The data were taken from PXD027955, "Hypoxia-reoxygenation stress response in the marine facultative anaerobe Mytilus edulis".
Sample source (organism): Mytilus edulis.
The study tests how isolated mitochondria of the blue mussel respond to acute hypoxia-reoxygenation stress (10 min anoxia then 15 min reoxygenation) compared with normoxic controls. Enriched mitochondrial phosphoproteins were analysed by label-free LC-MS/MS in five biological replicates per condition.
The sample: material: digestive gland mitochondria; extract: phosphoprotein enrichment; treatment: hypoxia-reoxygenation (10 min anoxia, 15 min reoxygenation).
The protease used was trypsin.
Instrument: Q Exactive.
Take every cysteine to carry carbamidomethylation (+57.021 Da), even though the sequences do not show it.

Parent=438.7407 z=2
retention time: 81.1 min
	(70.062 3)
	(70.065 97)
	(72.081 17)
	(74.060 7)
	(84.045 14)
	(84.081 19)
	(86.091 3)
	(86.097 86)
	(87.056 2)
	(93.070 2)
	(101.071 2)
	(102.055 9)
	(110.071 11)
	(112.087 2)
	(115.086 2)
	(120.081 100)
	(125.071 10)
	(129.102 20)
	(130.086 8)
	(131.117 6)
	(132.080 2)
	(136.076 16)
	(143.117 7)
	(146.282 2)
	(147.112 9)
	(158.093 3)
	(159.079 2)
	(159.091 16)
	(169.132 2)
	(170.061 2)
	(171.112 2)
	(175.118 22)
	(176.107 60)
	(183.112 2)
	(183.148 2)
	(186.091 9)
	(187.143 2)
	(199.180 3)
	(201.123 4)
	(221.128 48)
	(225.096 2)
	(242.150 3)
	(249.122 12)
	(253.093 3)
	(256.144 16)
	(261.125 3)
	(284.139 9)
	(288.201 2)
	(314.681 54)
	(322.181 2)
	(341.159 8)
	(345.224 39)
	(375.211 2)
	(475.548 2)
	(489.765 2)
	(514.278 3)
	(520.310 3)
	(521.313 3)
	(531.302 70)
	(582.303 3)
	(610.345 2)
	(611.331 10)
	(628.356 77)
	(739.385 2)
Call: FTPWGLR, probability 98%
Calculated mass: 875.4654 Da; Mass error: +1.7 ppm; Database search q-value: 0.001; From protein: beta-glucosidase (MEDL_24477, A0A8S3RN05); Protein's organism: Mytilus edulis; Precursor neutral mass: 875.467 Da
Labelled peaks: 70.065 (immonium P), 74.060 (immonium T), 86.097 (immonium L/I), 112.087 (immonium R-NH3), 120.081 (immonium F), 143.117 (internal GL-CO), 158.093 (y1-NH3), 159.091 (immonium W), 171.112 (internal GL), 175.118 (y1), 221.128 (a2), 249.122 (b2), 256.144 (internal PW-CO), 284.139 (internal PW), 288.201 (y2), 314.681 (y5 2+), 341.159 (internal PWG), 345.224 (y3), 514.278 (y4-NH3), 531.302 (y4), 611.331 (y5-NH3), 628.356 (y5)